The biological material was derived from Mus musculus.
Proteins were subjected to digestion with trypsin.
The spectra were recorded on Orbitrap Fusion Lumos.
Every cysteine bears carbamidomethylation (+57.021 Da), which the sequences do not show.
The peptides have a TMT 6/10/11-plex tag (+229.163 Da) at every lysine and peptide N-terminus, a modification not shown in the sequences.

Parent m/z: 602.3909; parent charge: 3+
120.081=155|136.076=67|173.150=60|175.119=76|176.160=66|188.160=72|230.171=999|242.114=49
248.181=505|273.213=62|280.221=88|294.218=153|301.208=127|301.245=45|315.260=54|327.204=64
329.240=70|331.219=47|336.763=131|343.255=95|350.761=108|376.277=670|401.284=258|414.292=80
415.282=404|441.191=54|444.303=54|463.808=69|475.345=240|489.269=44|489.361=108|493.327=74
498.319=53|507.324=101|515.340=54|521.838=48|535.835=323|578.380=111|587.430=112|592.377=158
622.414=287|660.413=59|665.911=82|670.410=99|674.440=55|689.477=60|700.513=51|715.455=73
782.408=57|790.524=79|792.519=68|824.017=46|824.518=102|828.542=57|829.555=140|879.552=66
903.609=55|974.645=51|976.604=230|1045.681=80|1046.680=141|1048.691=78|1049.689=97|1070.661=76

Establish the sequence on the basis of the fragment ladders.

Precursor record: m/z 602.3909 | charge 3+ | neutral mass 1804.151 Da.

y series, C-terminal end first, starting from the mass of water plus a proton (19.018):
y1 376.277: +357.259 = K(+229.16)
y2 475.345: +99.068 = V
y3 622.414: +147.069 = F
y5 792.519: +170.105 = a gap that may be A + V, or G + L/I (this step gives no order)
y6 879.552: +87.033 = S
y7 976.604: +97.052 = P
Difference between MH+ and the last y ion: 828.55 = an unread stretch

The b ions, taken from the N-terminus, build up from a proton (1.007):
b1 587.430: +586.423 = K(+229.16) with the terminal +229.16
b2 700.513: +113.083 = L/I
b3 829.555: +129.042 = E
b? 1070.661: +241.106 = an unread stretch

From b 1070.661, y 792.519 and the neutral mass: 57.01 = G
From b 1070.661, y 622.414 and the neutral mass: 113.09 = L/I

KLEPSGIFVK is the matched peptide, and its calculated mass is 1804.143 Da. Note that the steps do not separate L from I.

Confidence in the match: 0.99
Marked peaks: 230.171 is cleaved tag; 376.277 is y1+; 415.282 is b3++; 535.835 is b6++; 622.414 is y3+; 475.345 is y2+; 976.604 is y7+; 592.377 is b7++; 120.081 is F immonium; 294.218 is b1++; 829.555 is b3+; 587.430 is b1+; 350.761 is b2++; 507.324 is b5++; 665.911 is b8++; 1070.661 is b6+; 463.808 is b4++; 792.519 is y5+; 879.552 is y6+; 498.319 is b5-H2O++; 700.513 is b2+; 242.114 is internal PSG